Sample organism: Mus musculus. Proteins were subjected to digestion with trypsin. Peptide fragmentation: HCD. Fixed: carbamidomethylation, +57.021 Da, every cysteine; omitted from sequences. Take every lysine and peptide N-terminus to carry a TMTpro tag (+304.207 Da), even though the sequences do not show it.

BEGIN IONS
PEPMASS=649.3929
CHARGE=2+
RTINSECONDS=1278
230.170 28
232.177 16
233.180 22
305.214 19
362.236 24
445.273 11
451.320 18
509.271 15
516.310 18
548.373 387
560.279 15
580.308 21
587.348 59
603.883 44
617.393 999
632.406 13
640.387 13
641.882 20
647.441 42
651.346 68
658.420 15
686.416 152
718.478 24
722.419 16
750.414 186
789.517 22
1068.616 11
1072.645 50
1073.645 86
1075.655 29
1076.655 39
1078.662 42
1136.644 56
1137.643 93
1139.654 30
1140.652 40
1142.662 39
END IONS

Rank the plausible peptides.
GM[+15.9949]AAVPK [0.99]

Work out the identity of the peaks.
451.32: y1
548.37: y2
647.44: y3
718.48: y4
789.52: y5
362.24: b1
509.27: b2
580.31: b3
651.35: b4
750.41: b5
445.27: b2-CH4SO
516.31: b3-CH4SO
587.35: b4-CH4SO
686.42: b5-CH4SO
722.42: a5
617.39: p-CH4SO 2+
640.39: p-H2O 2+
305.21: intact tag